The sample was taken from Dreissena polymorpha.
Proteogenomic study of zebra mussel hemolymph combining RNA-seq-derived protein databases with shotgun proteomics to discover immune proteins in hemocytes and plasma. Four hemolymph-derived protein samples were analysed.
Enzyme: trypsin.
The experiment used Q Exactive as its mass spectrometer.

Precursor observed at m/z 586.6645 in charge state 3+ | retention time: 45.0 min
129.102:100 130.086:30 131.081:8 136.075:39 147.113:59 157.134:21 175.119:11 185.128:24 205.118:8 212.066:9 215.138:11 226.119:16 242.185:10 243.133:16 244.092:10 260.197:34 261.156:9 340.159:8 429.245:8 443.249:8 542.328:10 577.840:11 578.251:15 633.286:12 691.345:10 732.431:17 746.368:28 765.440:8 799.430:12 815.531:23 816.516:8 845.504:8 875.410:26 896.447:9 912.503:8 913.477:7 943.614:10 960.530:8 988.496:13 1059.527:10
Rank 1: KNSVLQQDIENTLKK
Assignment confidence: strong, 90%
Calculated monoisotopic mass: 1756.9683 Da; Intensity explained: 39%; Bond coverage: 6 of 14; Taxon: Dreissena polymorpha; Order not shown by the fragments: K1-V4, E10-K14
Marked peaks: {"y1-H2O": 129.102, "y1": 147.113, "y1-NH3": 130.086, "y6": 732.431, "b2-NH3": 226.119, "b5": 542.328, "b8-NH3": 896.447, "b4": 429.245, "y8": 960.530, "y7": 845.504, "b8": 913.477}